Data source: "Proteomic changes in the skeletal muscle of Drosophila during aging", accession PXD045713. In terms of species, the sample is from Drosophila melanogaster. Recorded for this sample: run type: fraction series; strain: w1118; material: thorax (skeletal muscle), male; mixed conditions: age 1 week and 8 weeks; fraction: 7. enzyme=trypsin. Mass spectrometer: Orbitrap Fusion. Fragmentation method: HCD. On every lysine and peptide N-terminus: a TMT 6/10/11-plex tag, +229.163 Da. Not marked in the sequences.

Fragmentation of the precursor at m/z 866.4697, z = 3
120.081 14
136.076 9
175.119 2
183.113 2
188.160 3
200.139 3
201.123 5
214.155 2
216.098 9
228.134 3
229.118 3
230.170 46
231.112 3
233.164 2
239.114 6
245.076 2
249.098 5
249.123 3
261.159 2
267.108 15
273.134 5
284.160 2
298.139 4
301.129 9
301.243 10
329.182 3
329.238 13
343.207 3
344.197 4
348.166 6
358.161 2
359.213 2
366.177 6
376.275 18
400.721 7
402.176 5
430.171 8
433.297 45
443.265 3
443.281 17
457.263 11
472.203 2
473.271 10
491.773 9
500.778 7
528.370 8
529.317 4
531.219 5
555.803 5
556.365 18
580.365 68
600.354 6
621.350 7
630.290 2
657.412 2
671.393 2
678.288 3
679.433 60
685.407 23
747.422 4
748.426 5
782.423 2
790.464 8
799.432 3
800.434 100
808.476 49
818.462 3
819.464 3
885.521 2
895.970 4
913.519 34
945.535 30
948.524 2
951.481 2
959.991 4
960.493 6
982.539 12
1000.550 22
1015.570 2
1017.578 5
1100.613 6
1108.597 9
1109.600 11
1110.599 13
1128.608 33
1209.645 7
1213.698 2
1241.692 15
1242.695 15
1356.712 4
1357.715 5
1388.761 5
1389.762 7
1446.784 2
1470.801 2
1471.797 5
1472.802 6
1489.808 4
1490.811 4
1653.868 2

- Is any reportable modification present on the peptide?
  None.

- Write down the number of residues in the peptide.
  Residues: 18.

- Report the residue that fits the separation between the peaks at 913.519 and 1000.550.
  The residue matching the gap of 87.031 is serine (S), residue mass 87.032.

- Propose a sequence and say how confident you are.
    VNIEDISQLFTYHEVFGK (prob. 99%)

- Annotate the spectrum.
  imm(F) 120.081
imm(Y) 136.076
int IS-H2O 183.113
int NI-CO 200.139
int IS 201.123
int SQ 216.098
int NI 228.134
int DI 229.118
whole tag 230.170
int FT-H2O 231.112
int LF-CO 233.164
int HE-CO 239.114
int ED 245.076
int HE-H2O 249.098
int FT 249.123
int LF 261.159
int HE 267.108
int YH-CO 273.134
int YH 301.129
a1 301.243
int ISQ 329.182
b1 329.238
int HEV-H2O 348.166
int IED 358.161
int HEV 366.177
y1 376.275
int TYH 402.176
int YHE 430.171
y2 433.297
b2 443.281
int NIED 472.203
y6++ 473.271
a3 528.370
int TYHE 531.219
b3 556.365
y3 580.365
a4 657.412
y4 679.433
b4 685.407
b5-H2O 782.423
y5-H2O 790.464
y11++ 799.432
b5 800.434
y5 808.476
a6 885.521
b6 913.519
y6 945.535
b14-NH3++ 951.481
b14++ 959.991
b14++ isotope 960.493
b7-H2O 982.539
b7 1000.550
a8 1100.613
y7 1108.597
y7 isotope 1109.600
b8-H2O 1110.599
b8 1128.608
y8 1209.645
a9 1213.698
b9 1241.692
b9 isotope 1242.695
y9 1356.712
y9 isotope 1357.715
b10 1388.761
b10 isotope 1389.762
b11-H2O 1471.797
b11-H2O isotope 1472.802
b11 1489.808
b11 isotope 1490.811

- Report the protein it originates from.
  CROL ALPHA (crol, O61360), residues 53 to 70.

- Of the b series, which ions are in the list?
  b1, b2, b3, b4, b5, b6, b7, b8, b9, b10, b11 and b14.